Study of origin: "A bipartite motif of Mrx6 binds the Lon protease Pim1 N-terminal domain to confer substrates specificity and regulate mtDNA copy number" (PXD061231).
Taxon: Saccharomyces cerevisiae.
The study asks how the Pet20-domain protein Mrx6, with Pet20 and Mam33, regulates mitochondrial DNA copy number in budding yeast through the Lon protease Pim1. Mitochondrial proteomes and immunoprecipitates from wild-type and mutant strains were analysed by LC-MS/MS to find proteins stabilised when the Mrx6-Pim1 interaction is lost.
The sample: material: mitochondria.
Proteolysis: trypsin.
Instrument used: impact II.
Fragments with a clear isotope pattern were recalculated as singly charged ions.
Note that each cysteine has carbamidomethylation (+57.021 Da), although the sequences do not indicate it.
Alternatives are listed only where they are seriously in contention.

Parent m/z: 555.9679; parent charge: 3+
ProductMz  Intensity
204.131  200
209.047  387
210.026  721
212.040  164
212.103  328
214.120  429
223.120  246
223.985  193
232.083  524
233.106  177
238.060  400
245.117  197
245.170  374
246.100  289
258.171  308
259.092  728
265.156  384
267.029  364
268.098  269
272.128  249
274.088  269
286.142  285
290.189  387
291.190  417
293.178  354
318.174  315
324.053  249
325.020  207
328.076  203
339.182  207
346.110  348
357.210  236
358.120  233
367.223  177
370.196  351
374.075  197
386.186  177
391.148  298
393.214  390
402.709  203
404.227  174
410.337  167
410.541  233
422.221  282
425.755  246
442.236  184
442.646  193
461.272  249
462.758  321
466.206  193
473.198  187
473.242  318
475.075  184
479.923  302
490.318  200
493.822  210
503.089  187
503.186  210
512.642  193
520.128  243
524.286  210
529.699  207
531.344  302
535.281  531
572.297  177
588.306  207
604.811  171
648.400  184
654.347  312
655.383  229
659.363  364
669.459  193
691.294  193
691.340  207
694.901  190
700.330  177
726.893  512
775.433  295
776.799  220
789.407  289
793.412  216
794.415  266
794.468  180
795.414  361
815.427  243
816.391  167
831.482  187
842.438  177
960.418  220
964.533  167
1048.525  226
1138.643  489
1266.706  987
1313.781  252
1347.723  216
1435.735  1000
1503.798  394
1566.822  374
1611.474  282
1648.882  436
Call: VNWQTLFM[Oxidation]VSLRR - 98%
Modifications: oxidation on M8
Formula: C75H120N22O19S
Monoisotopic mass: 1664.8821 Da
Mass error: -0.1 ppm
Share of listed intensity explained: 15%
Bond coverage: 6 of 12
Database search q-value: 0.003
Protein match: Cytochrome B pre-mRNA-processing protein 2 (CBP2, P03874)
Location: 2-14
Species: Saccharomyces cerevisiae
Order taken from the database: T5-L6, F7-V9, S10-R13
Peak labels: b2 = 214.120, y7(2+) = 462.758, y4 = 531.344, y11(2+) = 726.893, y9 = 1138.643, y10 = 1266.706, y11-17 = 1435.735, y12 = 1566.822